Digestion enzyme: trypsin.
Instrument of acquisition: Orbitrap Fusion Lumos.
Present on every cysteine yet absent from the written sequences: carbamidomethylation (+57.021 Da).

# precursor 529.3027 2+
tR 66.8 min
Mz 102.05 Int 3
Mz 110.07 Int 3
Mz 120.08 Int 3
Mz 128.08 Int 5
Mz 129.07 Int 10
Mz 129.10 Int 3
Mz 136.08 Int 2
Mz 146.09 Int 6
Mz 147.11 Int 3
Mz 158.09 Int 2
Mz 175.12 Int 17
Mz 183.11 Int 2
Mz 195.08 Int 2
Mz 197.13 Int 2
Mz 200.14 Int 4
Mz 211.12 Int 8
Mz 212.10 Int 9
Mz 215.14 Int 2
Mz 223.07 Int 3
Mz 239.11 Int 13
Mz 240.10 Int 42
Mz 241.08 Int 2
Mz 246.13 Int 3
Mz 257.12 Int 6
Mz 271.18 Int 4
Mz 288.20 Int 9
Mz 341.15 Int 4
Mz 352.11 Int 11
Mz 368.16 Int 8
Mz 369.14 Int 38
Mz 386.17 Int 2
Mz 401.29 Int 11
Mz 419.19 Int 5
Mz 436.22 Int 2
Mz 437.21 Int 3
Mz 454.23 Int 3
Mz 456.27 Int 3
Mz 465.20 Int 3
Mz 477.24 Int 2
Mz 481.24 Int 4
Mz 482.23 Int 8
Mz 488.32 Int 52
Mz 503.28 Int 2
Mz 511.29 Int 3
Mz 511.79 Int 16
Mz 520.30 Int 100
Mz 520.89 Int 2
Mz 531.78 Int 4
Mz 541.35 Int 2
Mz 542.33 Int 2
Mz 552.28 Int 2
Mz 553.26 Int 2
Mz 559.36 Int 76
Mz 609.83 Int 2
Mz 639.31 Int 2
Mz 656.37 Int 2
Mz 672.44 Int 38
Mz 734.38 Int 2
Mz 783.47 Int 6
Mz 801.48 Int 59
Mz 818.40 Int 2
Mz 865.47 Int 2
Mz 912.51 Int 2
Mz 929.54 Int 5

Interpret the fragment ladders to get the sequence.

Neutral mass 1056.591 Da (precursor m/z 529.3027, 2+).

Here is the y series, read from the C-terminus and starting from water plus a proton (19.018):
y1 175.12: +156.10 = R
y2 288.20: +113.08 = L/I
y3 401.29: +113.09 = L/I
y4 488.32: +87.03 = S
y5 559.36: +71.04 = A
y6 672.44: +113.08 = L/I
y7 801.48: +129.04 = E
y8 929.54: +128.06 = Q
Remainder from the last y ion to MH+: 128.06 = Q

From the N-terminus, the b series, with one proton (1.007) as its origin:
b2 257.12: +256.11 = possibly Q + Q
b3 386.17: +129.05 = E

Record: peptide QQELASLLR, matched; mass 1056.593 Da, calculated. Telling L from I takes more than these masses.

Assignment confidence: firm, 99%
Marked peaks: parent-H2O++ = 520.30; y(5) = 559.36; y(7) = 801.48; y(4) = 488.32; b(2)-NH3 = 240.10; y(6) = 672.44; b(3)-NH3 = 369.14; y(1) = 175.12; b(2)-H2O = 239.11; y(3) = 401.29; y(2) = 288.20; b(3)-H2O = 368.16; b(4)-NH3 = 482.23; b(2) = 257.12; y(7)-H2O = 783.47; y(8) = 929.54; y(2)-NH3 = 271.18; b(4)-H2O = 481.24; immonium E = 102.05; y(8)-H2O++ = 456.27; y(5)-H2O = 541.35; y(5)-NH3 = 542.33; b(5)-NH3 = 553.26; y(8)-NH3 = 912.51; b(6)-H2O = 639.31; b(5)-H2O = 552.28; b(3) = 386.17; y(1)-NH3 = 158.09